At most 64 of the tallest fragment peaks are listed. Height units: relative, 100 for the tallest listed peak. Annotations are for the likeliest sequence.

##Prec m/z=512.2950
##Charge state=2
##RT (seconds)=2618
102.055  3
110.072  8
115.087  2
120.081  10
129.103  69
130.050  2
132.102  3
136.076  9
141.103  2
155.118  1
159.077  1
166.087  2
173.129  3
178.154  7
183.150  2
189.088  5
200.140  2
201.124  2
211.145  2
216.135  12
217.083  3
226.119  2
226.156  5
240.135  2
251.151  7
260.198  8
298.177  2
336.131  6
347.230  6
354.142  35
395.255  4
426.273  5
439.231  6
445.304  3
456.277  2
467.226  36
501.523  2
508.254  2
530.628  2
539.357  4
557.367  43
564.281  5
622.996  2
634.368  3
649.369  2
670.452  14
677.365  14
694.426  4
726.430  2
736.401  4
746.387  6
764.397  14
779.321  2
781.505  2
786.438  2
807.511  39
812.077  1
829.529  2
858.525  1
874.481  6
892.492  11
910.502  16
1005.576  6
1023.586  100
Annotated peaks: y1 at 132.102, y2 at 260.198, y3 at 347.230, y5 at 557.367, y6 at 670.452, y7 at 807.511, b2 at 217.083, b3 at 354.142, b4 at 467.226, b5 at 564.281, b6 at 677.365, b7 at 764.397, b8 at 892.492, y5-H2O at 539.357, y7-H2O++ at 395.255, b3-H2O at 336.131, b7-H2O at 746.387, b8-H2O at 874.481, a2 at 189.088, a4 at 439.231, a6 at 649.369, a7 at 736.401, precursor at 1023.586, int(LS-CO) at 173.129, int(LP-CO) at 183.150, int(LS) at 201.124, int(LP) at 211.145, int(SK) at 216.135, int(HL) at 251.151, int(PLS) at 298.177, int(PLSK) at 426.273, imm. E at 102.055, imm. H at 110.072
Sequence: SEHLPLSKL (0.99)
Theoretical neutral mass: 1022.5760 Da
Backbone bonds with an ion: 7 of 8
Taxon: Homo sapiens
Neutral mass: 1022.575 Da
Order not fixed by the main ion series: S1-E2

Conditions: Organism of origin: Homo sapiens. The sample: strain: ECN90 beta-cell line; material: pancreatic beta cells; treatment: interferon-alpha; fraction: even HPLC fractions pool. No enzymatic digestion preceded the measurement of these peptides. Data acquired on Q Exactive HF.